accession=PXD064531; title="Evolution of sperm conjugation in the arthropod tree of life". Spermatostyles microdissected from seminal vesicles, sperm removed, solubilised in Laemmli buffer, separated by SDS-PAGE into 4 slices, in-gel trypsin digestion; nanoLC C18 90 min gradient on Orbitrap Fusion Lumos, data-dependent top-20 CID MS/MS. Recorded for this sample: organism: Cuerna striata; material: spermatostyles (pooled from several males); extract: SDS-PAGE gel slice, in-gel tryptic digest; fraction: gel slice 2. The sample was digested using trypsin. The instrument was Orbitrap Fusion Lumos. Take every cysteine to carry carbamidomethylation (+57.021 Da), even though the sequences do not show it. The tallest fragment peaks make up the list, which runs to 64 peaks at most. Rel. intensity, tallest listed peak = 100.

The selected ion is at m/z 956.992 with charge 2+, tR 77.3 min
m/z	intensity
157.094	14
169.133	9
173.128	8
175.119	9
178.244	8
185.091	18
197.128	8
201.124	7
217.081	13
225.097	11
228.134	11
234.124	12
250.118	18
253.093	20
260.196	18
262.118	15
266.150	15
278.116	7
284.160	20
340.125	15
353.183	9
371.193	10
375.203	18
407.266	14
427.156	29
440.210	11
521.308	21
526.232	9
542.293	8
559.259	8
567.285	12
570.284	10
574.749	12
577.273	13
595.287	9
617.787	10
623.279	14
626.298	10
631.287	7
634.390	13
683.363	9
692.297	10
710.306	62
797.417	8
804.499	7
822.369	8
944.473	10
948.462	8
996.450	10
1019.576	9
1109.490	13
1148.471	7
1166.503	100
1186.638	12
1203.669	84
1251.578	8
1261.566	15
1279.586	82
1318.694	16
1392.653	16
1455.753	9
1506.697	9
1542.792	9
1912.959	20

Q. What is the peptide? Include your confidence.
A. SPVSSHDPSTNGLINFIK
Confidence: 99%
Alternatives: none found

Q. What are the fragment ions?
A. {"260.196": "y2", "407.266": "y3", "521.308": "y4", "634.390": "y5", "804.499": "y7", "1019.576": "y9", "1203.669": "y11", "1318.694": "y12", "1455.753": "y13", "1542.792": "y14", "185.091": "b2", "284.160": "b3", "371.193": "b4", "595.287": "b6", "710.306": "b7", "1109.490": "b11", "1166.503": "b12", "1279.586": "b13", "1392.653": "b14", "1506.697": "b15", "1186.638": "y11-NH3", "266.150": "b3-H2O", "353.183": "b4-H2O", "440.210": "b5-H2O", "577.273": "b6-H2O", "692.297": "b7-H2O", "574.749": "b12-H2O^2", "1261.566": "b13-H2O", "631.287": "b13-H2O^2", "157.094": "a2", "567.285": "a6", "948.462": "parent-NH3^2", "1912.959": "parent", "169.133": "int(PV-CO)", "197.128": "int(PV)", "225.097": "int(SH)", "228.134": "int(IN)", "234.124": "int(NF-CO)", "253.093": "int(HD)", "262.118": "int(NF)", "340.125": "int(SHD)", "375.203": "int(INF)", "427.156": "int(SSHD)", "570.284": "int(PSTNGL)", "623.279": "int(PVSSHD)"}